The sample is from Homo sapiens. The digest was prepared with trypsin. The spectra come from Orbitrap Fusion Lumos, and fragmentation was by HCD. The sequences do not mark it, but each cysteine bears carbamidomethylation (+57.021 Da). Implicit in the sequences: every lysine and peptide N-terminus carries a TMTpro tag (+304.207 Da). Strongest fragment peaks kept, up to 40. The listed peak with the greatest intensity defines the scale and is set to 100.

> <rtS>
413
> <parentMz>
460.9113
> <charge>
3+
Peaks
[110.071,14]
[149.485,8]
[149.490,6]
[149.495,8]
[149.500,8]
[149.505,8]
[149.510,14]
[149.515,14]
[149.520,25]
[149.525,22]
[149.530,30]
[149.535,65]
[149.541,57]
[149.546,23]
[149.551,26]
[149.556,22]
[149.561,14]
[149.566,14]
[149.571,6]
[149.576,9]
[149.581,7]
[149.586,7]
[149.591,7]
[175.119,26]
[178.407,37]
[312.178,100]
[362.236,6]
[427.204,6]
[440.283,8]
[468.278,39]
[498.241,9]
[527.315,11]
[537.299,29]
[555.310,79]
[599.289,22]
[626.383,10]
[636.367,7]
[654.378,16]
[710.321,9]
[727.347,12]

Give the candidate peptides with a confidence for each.
YSVQTADHR (very strong, 99%)

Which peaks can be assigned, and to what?
110.071 H immonium, 175.119 y1+, 312.178 y2+, 427.204 y3+, 440.283 a1+, 468.278 b1+, 498.241 y4+, 527.315 a2+, 537.299 b2-H2O+, 555.310 b2+, 599.289 y5+, 626.383 a3+, 636.367 b3-H2O+, 654.378 b3+, 710.321 y6-NH3+, 727.347 y6+

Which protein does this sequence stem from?
Fascin (FSCN1, Q16658), residues 186 to 194.